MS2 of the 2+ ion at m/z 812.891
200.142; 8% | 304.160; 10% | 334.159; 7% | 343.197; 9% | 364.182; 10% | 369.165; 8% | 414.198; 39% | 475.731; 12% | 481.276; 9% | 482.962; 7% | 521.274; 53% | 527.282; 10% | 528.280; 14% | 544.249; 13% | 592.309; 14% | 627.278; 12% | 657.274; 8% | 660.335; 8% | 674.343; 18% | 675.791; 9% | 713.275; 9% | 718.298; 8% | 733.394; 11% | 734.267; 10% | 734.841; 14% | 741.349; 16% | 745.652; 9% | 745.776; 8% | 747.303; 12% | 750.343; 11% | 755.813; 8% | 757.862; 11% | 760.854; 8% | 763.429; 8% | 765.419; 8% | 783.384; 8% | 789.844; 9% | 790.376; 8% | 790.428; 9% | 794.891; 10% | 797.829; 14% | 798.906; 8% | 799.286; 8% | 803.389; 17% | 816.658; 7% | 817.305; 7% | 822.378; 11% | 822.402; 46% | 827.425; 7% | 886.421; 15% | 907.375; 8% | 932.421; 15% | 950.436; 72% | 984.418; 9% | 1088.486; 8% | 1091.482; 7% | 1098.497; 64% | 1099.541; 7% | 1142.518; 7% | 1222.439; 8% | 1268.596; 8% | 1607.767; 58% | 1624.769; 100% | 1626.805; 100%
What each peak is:
- 521.274: y5
- 592.309: y6
- 822.402: y8
- 1098.497: y10
- 1268.596: y12
- 734.841: y14++
- 414.198: b4
- 527.282: b5
- 674.343: b6
- 803.389: b7
- 886.421: b8-H2O
- 200.142: a2
- 1624.769: parent
Assignment: (cam)-VAEGIFETEAPGGYK - fairly high, 85% / something unlisted - very low, 15%
Modified residues: carbamidomethylation on the N-terminus | Chemical formula: C73H109N17O25 | Protein match: Glyoxalase domain-containing protein 4 (Glod4, Q9CPV4) | Organism: Mus musculus | Precursor neutral mass: 1623.767 Da | Order not shown by the fragments: A2-E3, T8-E9, P11-K15

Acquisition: Species of origin: Mus musculus. The sample: method: nanoLC-MS/MS, timsTOF Pro. Digestion enzyme: trypsin.